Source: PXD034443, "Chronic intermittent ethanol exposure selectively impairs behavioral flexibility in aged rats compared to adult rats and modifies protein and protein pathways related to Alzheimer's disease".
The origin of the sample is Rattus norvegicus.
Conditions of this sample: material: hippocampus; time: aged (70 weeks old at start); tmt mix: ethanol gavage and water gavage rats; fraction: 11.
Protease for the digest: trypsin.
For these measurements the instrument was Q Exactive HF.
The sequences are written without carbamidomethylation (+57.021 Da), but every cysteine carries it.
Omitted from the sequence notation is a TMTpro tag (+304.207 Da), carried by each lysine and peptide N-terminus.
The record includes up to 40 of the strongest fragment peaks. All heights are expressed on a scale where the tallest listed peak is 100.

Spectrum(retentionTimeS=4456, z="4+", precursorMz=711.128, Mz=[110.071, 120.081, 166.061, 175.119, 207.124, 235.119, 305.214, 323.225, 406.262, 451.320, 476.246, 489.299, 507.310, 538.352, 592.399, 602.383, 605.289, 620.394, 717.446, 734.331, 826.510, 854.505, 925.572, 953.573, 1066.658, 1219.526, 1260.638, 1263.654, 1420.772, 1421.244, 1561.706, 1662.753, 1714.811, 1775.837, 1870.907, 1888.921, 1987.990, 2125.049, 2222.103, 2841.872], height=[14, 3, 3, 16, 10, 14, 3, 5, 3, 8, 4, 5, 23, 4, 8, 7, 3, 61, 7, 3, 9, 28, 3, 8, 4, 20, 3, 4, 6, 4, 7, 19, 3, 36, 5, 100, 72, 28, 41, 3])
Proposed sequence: TTIPHVLLTWRPAGMEEEVSDR
P(correct): 0.99
Also possible: none
Formula: C119[13C]7H202N32[15N]2O38S
Calculated mass: 2840.4816 Da
Cleavages seen: 14 of 21
Organism: Rattus norvegicus
Neutral mass: 2840.483 Da
Order taken from the database: W10-R11, P12-E16, V19-D21
Assigned peaks:
ion	m/z
y16	1888.921
y17	1987.990
b3	620.394
y19	2222.103
y15	1775.837
y18	2125.049
b5	854.505
b2	507.310
y11	1219.526
y14	1662.753
y1	175.119
internal PH	235.119
imm. H	110.071
internal PH-CO	207.124
a5	826.510
b6	953.573
a3	592.399
b3-H2O	602.383
b4	717.446
y13	1561.706
b2-H2O	489.299
y16-H2O	1870.907
b7	1066.658
parent++	1421.244
y4	476.246
b1	406.262
cleaved tag	305.214
y5	605.289
y6	734.331